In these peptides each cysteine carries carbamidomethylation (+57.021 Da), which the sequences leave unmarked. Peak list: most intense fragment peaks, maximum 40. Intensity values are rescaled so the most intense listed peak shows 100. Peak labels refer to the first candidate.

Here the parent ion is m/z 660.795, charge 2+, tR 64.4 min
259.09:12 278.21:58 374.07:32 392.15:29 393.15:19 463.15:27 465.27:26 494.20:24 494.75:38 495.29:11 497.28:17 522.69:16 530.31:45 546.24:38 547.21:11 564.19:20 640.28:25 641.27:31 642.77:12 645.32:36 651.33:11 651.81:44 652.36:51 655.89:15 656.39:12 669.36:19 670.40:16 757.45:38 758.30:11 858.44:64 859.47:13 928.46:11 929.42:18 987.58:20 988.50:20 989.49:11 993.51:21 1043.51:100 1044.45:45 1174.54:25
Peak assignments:
278.21: y2 +MK
530.31: y4 +HD
757.45: y6 +VQ
858.44: y7 +T
929.42: y8 +A
392.15: b3 +(fo)-FTD
463.15: b4 +A
564.19: b5 +T
928.46: b8 +VQH
1043.51: b9 +D
1174.54: b10 +M
640.28: y5-H2O
641.27: y5-NH3
259.09: b2-H2O
374.07: b3-H2O
546.24: b5-H2O
645.32: b6-H2O
522.69: y9(2+) or b9(2+)
651.81: p-H2O(2+)
547.21: b5-H2O iso1
758.30: y6 iso1
859.47: y7 iso1
Best hit: (fo)-FTDATVQHDMK
Confidence in the match: high
Modified residues: formylation on the N-terminus | Elemental formula: C56H85N15O20S | Taxon: Prymnesium parvum

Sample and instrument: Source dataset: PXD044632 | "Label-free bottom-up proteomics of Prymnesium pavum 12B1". Sample source (organism): Prymnesium parvum. Sample conditions: strain: 12B1; material: lyophilized cell pellet; extract: tryptic peptides (urea/SDS lysate). Proteolysis: trypsin. The instrument in this experiment was Orbitrap Fusion; ions were fragmented by CID. Fragment tolerance: 0.5 m/z.